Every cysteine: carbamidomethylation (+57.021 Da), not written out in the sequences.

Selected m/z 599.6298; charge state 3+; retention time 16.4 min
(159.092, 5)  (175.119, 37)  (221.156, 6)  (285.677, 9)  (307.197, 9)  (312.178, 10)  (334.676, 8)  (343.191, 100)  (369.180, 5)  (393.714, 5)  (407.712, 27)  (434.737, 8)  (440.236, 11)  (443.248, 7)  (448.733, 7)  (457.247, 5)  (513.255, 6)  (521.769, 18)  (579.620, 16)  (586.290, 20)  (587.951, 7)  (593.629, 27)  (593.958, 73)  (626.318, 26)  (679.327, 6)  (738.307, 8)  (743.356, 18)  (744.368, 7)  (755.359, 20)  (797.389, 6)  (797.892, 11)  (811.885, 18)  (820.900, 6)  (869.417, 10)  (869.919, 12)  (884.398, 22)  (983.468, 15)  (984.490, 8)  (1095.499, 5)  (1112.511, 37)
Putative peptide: RRKEDEVEEWQHR
Estimated confidence: 99%
Also possible: none close
Mass error: -2.1 ppm
Backbone bonds with an ion: 11 of 12
Protein: Ezrin (EZR, P15311)
Protein's organism: Homo sapiens
Measured neutral mass: 1795.868 Da
Residues the ladder does not order: R2-K3
Peaks accounted for: 159.09 is imm. W; 175.12 is y1; 221.16 is b3^2; 285.68 is b4^2; 312.18 is y2; 334.68 is b5-17^2; 343.19 is b5^2; 369.18 is y5-18^2; 407.71 is b6^2; 440.24 is y3; 448.73 is b7-17^2; 457.25 is b7^2; 513.26 is b8-17^2; 521.77 is b8^2; 586.29 is b9^2; 593.63 is parent-18^3; 593.96 is parent-17^3; 626.32 is y4; 679.33 is b10^2; 743.36 is b11^2; 755.36 is y5; 797.39 is b6-17; 811.89 is b12^2; 820.90 is y12^2; 884.40 is y6; 983.47 is y7; 1112.51 is y8

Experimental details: The sample analysed here came from Homo sapiens. Sample details: strain: HEK293T; material: virus-like particles; genotype: GAG-unrelated bait (control). The proteins had been digested by trypsin. Fragmentation method: HCD.